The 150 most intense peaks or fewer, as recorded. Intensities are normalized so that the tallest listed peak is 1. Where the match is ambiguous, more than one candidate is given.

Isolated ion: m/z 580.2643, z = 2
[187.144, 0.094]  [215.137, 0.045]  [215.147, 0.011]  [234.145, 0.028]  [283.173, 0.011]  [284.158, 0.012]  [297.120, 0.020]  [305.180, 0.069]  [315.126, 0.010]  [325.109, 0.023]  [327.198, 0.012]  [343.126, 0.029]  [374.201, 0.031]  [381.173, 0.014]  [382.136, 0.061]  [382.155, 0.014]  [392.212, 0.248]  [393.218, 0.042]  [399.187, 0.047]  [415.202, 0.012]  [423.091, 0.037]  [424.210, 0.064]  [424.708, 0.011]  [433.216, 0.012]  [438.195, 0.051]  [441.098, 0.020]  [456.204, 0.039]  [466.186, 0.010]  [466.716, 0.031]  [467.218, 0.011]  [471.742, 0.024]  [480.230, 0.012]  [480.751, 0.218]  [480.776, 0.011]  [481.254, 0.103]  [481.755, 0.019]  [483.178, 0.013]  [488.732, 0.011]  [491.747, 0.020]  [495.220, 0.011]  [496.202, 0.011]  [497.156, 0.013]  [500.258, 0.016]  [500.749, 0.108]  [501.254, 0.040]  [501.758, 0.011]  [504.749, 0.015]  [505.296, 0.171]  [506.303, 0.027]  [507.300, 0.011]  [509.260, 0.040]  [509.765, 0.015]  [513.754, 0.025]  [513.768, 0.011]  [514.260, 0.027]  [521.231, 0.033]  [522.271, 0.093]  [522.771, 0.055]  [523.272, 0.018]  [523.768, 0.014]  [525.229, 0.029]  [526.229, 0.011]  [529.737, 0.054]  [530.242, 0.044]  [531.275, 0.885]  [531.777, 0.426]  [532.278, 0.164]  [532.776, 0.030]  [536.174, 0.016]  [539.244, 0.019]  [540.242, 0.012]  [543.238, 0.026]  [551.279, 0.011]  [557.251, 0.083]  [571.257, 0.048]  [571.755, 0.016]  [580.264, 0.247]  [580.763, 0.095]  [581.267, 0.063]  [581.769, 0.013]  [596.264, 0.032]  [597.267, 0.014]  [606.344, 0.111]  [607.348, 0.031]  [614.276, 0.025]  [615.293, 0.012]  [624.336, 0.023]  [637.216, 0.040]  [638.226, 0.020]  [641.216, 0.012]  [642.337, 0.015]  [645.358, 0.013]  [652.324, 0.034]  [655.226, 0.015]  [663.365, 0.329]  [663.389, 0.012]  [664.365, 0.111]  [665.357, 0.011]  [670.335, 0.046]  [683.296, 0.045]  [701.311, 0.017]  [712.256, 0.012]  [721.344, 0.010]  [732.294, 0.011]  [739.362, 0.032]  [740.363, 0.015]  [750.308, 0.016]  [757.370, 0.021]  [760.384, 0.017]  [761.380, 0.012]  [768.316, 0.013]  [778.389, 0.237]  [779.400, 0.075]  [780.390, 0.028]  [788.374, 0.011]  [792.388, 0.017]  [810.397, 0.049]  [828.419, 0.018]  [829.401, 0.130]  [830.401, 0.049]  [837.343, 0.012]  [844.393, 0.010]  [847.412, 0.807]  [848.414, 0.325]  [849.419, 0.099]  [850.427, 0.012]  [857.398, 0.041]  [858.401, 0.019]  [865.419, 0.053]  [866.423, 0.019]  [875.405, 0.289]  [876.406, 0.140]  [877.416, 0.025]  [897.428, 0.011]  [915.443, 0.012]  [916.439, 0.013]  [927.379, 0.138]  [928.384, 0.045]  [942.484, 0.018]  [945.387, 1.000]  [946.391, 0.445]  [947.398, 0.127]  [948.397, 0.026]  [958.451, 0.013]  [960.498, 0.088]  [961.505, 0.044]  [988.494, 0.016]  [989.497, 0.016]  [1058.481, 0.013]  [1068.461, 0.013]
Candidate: TIS(+79.97)DGTISASK
Confidence in the match: 99%
Modifications: phosphorylation on S3 | Chemical formula: C44H79N12O22P | Mass error: -2.5 ppm | Matched intensity: 77% | Cleavages seen: 9 of 10 | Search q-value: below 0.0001 | Protein match: Formin-binding protein 1-like (FNBP1L, Q5T0N5) | Protein's organism: Homo sapiens | Order taken from the database: S10-K11
What each peak is: 187.144 = a2; 215.137 = b2; 234.145 = y2; 284.158 = b3-H3PO4; 305.180 = y3; 374.201 = y4-H2O; 382.136 = b3; 392.212 = y4; 393.218 = y4 isotope; 399.187 = b4-H3PO4; 424.210 = y9-H3PO4++; 424.708 = y9-H3PO4++ isotope; 441.098 = int(S(+79.97)DGT); 456.204 = b5-H3PO4; 480.751 = y10-H3PO4++; 481.254 = y10-H3PO4++ isotope; 481.755 = y10-H3PO4++ 2nd isotope; 497.156 = b4; 505.296 = y5; 506.303 = y5 isotope; 521.231 = y10-NH3++; 529.737 = y10++; 530.242 = y10++ isotope; 531.275 = prec-H3PO4++; 531.777 = prec-H3PO4++ isotope; 532.278 = prec-H3PO4++ 2nd isotope; 532.776 = prec-H3PO4++ 3rd isotope; 536.174 = b5-H2O; 557.251 = b6-H3PO4; 571.257 = prec-H2O++; 571.755 = prec-H2O++ isotope; 580.264 = prec++; 580.763 = prec++ isotope; 581.267 = prec++ 2nd isotope; 581.769 = prec++ 3rd isotope; 606.344 = y6; 607.348 = y6 isotope; 637.216 = b6-H2O; 645.358 = y7-H2O; 655.226 = b6; 663.365 = y7; 664.365 = y7 isotope; 670.335 = b7-H3PO4; 750.308 = b7-H2O; 757.370 = b8-H3PO4; 760.384 = y8-H2O; 768.316 = b7; 778.389 = y8; 779.400 = y8 isotope; 828.419 = b9-H3PO4; 837.343 = b8-H2O; 847.412 = y9-H3PO4; 848.414 = y9-H3PO4 isotope; 849.419 = y9-H3PO4 2nd isotope; 850.427 = y9-H3PO4 3rd isotope; 915.443 = b10-H3PO4; 927.379 = y9-H2O; 928.384 = y9-H2O isotope; 945.387 = y9; 946.391 = y9 isotope; 947.398 = y9 2nd isotope; 948.397 = y9 3rd isotope; 960.498 = y10-H3PO4; 961.505 = y10-H3PO4 isotope; 1058.481 = y10

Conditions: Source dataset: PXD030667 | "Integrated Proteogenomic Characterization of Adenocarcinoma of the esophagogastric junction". The sample derives from Homo sapiens. Proteolysis was carried out with trypsin. Measured on autoflex.